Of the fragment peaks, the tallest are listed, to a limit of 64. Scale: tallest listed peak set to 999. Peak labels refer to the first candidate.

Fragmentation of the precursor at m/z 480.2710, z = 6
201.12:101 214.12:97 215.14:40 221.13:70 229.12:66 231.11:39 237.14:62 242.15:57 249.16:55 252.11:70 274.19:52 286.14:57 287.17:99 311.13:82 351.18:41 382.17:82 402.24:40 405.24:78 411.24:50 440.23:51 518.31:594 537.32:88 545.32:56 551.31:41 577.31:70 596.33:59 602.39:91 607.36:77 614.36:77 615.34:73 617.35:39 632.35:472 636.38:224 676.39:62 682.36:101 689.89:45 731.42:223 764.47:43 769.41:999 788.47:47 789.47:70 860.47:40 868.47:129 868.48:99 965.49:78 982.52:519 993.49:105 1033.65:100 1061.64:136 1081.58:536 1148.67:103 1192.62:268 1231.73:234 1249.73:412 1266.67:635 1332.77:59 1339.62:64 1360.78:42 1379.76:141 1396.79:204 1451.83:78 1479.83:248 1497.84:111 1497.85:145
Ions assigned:
201.12,internal-SI
214.12,internal-VN
215.14,internal-TL
237.14,internal-HV
252.11,internal-HN
274.19,y2
287.17,b2
351.18,internal-NVH
518.31,y4
537.32,b4
632.35,y5
636.38,b5
689.89,b12-H2O 2+
764.47,b6
769.41,y6
868.47,b23 3+
868.48,y7
965.49,y8-NH3
982.52,y8
1033.65,a9
1061.64,b9
1081.58,y9
1148.67,b10
1192.62,y10-NH3
1231.73,b11-H2O
1249.73,b11
1266.67,y11
1379.76,y12
1396.79,b12
1479.83,b13-H2O
1497.84,b13
Top candidate: [+57.0215]-TKLHVKPSISTFTLGQVNVHNPFVR 40%; or TK[+57.0215]LHVKPSISTFTLGQVNVHNPFVR 20%; or TKLH[+57.0215]VKPSISTFTLGQVNVHNPFVR 10%; or anything else 30%
Neutral mass: 2875.582 Da

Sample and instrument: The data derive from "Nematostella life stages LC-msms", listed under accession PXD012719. Taxonomy: Nematostella vectensis. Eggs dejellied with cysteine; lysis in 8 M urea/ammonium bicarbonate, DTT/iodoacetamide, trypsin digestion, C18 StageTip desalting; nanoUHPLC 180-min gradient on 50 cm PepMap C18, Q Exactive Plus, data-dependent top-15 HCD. The protease here was trypsin. These are deconvoluted peaks, so an ion of higher charge, the precursor included, can appear at its 1+ m/z.